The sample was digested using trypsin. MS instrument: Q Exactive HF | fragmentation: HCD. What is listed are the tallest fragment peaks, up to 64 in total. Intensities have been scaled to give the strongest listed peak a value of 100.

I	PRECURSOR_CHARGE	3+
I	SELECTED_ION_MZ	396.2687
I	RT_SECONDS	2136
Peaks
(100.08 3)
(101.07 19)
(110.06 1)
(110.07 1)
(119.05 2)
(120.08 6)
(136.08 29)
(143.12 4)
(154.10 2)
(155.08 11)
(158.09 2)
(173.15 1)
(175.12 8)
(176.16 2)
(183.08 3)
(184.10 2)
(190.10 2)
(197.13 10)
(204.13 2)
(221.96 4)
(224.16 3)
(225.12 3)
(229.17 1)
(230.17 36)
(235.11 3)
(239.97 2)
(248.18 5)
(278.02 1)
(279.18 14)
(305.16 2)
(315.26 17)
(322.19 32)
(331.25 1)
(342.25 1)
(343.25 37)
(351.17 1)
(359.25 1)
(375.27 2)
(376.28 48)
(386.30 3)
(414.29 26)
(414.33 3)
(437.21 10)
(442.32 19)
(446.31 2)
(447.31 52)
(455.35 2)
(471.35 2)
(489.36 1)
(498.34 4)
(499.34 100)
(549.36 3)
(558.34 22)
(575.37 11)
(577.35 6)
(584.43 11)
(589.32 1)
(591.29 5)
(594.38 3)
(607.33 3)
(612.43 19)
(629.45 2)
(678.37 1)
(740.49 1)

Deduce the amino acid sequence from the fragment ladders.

The neutral mass is 1185.784 Da for the 3+ precursor at m/z 396.2687.

The y ladder begins at 19.018 (water plus a proton) and is read from the C-terminus:
y1 376.28: +357.26 = K(+229.16)
y2 447.31: +71.03 = A
y3 575.37: +128.06 = Q
Difference between MH+ and the last y ion: 611.42 = a gap of unknown composition

From the N-terminus, the b series, with one proton (1.007) as its origin:
b1 343.25: +342.24 = L/I with the terminal +229.16
b2 442.32: +99.07 = V
b3 499.34: +57.02 = G
b4 612.43: +113.09 = L/I
b5 740.49: +128.06 = Q
The last b ion falls 428.29 short of MH+ minus water, which corresponds to a gap that may be A + K(+229.16) (this step gives no order)

The peptide that matches is (tmt)-LVGIQAK(tmt), with a calculated mass of 1185.785 Da. Note that the steps do not separate L from I.

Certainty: confident, 98%
Fragment annotation:
ion	m/z
y1	376.28
y2	447.31
y2^2+	224.16
y3	575.37
b1	343.25
b2	442.32
b3	499.34
b4	612.43
b5	740.49
y1-17	359.25
y3-17	558.34
a1	315.26
a2	414.33
a3	471.35
a4	584.43
imm Q	101.07
tag ion	230.17